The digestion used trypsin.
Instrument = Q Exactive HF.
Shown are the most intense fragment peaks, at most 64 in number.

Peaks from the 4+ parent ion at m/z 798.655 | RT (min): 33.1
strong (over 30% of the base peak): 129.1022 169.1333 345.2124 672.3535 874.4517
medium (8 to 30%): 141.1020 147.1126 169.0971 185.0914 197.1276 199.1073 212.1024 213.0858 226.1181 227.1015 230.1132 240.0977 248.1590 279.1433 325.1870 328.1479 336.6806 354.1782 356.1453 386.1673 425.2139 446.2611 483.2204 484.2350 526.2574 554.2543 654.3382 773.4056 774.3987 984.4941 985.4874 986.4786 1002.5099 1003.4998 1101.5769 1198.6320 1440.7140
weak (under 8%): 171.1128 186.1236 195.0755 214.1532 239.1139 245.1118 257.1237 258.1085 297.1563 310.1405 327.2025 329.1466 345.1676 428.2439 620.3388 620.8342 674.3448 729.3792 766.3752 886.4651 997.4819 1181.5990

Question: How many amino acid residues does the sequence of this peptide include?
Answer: 29 residues in total.

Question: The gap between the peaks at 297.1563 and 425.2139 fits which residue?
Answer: Measured gap 128.0576 versus residue mass 128.0586: a match to glutamine (Q).

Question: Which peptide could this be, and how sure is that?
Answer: APQQEPEEKAKEKAQETAPVQTTPETPTK 0.99

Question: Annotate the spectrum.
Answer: y6 (672.3535) | y3 (345.2124) | y8 (874.4517) | internal-PV-CO (169.1333) | y1-H2O (129.1022) | y4 (446.2611) | y7 (773.4056) | y9 (1002.5099) | internal-PQ (226.1181) | b5 (554.2543) | y9-NH3 (985.4874) | a2 (141.1020) | internal-PVQ (325.1870) | internal-PV (197.1276) | b2 (169.0971) | y11 (1198.6320) | b4 (425.2139) | internal-TPE (328.1479) | internal-EP (227.1015) | y10 (1101.5769) | internal-PQQ (354.1782) | y1 (147.1126) | internal-PQQE (483.2204) | internal-QT-H2O (212.1024) | internal-TP (199.1073) | y6^2+ (336.6806) | internal-QE-H2O (240.0977) | y6-H2O (654.3382) | internal-QT (230.1132) | y9-H2O (984.4941) | b3-H2O (279.1433) | y2 (248.1590) | a5 (526.2574) | internal-EPE (356.1453) | internal-QQE (386.1673) | b3 (297.1563) | internal-QE (258.1085) | y3-H2O (327.2025) | y11-NH3 (1181.5990) | internal-TP-CO (171.1128) | internal-TPE-H2O (310.1405) | internal-QQ (257.1237) | internal-AQE (329.1466)

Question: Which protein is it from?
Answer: Uncharacterized protein (ALT_0147, A0AAN4PBJ1, Aspergillus lentulus), residues 395 to 423 (not unique: other genes encoding it, 2).

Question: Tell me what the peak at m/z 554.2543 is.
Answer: At m/z 554.2543: b5, corresponding to the first 5 residues (APQQE), charge 1+.

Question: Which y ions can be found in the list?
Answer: y1, y2, y3, y4, y6, y7, y8, y9, y10 and y11.